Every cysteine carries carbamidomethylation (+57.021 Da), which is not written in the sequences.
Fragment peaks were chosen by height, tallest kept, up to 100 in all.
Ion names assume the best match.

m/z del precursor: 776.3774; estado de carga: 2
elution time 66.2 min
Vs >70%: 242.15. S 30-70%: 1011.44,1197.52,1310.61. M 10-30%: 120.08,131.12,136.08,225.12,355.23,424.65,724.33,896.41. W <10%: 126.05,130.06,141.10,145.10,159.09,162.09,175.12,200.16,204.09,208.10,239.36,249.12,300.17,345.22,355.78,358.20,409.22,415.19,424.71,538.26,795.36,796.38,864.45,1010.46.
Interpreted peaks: immonium W at 159.09, y1+ at 175.12, b2-NH3+ at 225.12, b2+ at 242.15, internal IW at 300.17, b3+ at 355.23, y3+ at 409.22, y4+ at 538.26, y6+ at 724.33, y7+ at 795.36, y8+ at 896.41, y9+ at 1011.44, y10+ at 1197.52, y11+ at 1310.61
Plausible peptides:
  LQIWDTAGQ[Deamidated]ESFR, high, 98%
PTMs: deamidation on Q9
Chemical formula: C69H102N18O23
Mass error: +2.4 ppm
Matched intensity: 76%
Neutral mass: 1550.740 Da

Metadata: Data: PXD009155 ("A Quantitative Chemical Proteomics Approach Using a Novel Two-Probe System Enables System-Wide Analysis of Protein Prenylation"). The study's record names Homo sapiens and Mus musculus. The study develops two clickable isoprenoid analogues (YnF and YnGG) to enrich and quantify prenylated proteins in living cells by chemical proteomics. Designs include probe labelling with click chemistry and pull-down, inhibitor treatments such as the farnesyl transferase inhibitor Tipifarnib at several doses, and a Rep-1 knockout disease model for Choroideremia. The digesting enzyme was trypsin. What were the spectra measured on? Q Exactive.